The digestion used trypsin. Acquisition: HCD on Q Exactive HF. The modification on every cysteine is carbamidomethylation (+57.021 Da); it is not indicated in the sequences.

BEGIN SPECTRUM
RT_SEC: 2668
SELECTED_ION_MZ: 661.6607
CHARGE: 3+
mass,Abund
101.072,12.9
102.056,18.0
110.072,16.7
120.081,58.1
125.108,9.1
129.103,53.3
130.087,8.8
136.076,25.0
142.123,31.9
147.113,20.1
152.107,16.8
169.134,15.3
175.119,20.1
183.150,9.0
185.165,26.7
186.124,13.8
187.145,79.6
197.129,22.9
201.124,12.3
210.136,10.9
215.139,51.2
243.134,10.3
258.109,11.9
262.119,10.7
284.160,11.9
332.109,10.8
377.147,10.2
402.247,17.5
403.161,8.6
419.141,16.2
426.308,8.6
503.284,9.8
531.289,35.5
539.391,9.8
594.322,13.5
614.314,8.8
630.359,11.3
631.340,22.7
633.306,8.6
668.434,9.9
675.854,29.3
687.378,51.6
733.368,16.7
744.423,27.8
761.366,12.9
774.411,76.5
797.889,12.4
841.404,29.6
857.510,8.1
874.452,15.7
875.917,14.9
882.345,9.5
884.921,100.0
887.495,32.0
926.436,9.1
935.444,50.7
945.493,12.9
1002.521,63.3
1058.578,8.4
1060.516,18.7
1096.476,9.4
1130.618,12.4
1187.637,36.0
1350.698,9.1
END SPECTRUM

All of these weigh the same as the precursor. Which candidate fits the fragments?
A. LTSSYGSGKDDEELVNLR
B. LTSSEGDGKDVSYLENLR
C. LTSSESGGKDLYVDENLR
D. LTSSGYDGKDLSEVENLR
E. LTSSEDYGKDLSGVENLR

Choice E, LTSSEDYGKDLSGVENLR.

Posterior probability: 0.99
Annotated peaks: 102.056 imm. E | 136.076 imm. Y | 175.119 y1 | 186.124 internal-GK | 187.145 a2 | 197.129 b2-H2O | 201.124 internal-LS | 215.139 b2 | 284.160 b3-H2O | 332.109 internal-SED | 402.247 y3 | 419.141 internal-SSED | 531.289 y4 | 594.322 y11++ | 630.359 y5 | 675.854 y12++ | 687.378 y6 | 733.368 y13++ | 774.411 y7 | 797.889 y14++ | 841.404 y15++ | 875.917 y16-H2O++ | 884.921 y16++ | 887.495 y8 | 926.436 y17-H2O++ | 935.444 y17++ | 1002.521 y9 | 1096.476 b10 | 1130.618 y10 | 1187.637 y11 | 1350.698 y12